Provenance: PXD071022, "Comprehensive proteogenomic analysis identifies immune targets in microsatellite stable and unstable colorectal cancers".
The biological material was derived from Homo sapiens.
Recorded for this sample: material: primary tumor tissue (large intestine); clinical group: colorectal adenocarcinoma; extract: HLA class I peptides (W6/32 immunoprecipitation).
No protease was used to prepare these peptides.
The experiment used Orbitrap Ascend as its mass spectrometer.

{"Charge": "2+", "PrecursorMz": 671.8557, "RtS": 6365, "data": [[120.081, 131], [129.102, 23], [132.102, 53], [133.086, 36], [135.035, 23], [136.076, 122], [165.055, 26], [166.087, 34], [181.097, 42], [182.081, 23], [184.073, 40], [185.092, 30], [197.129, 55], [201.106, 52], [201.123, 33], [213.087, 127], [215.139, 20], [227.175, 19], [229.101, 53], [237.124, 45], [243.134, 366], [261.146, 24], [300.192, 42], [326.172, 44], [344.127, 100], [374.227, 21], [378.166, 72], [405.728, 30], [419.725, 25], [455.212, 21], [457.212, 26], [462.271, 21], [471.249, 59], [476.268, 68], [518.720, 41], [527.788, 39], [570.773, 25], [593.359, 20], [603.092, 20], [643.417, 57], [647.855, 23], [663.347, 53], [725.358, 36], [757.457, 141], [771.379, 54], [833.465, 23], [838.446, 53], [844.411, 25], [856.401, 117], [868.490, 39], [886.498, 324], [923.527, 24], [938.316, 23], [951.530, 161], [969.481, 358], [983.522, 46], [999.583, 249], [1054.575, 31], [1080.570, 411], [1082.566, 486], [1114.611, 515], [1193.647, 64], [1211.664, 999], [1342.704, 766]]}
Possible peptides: {"MPDLENRLIEL": "almost certain, 99%"}
Formula: C58H99N15O19S
Error: +0.5 ppm
Explained intensity: 73%
Bond coverage: 10 of 10
Source protein: Beta-2-syntrophin (SNTB2, Q13425)
Position in protein: 259-269
Neutral mass: 1341.697 Da
Annotated peaks: [(132.10, "y1"), (185.09, "int PD-CO"), (201.11, "a2"), (213.09, "int PD"), (227.18, "int LI"), (229.10, "b2"), (243.13, "y2-H2O"), (261.15, "y2"), (326.17, "int PDL"), (344.13, "b3"), (374.23, "y3"), (455.21, "int PDLE"), (457.21, "b4"), (643.42, "y5"), (663.35, "prec-NH3^2"), (725.36, "int PDLENR"), (757.46, "y6"), (856.40, "b7"), (868.49, "y7-H2O"), (886.50, "y7"), (969.48, "b8"), (999.58, "y8"), (1054.58, "a9"), (1082.57, "b9"), (1114.61, "y9"), (1193.65, "y10-H2O"), (1211.66, "y10"), (1342.70, "prec")]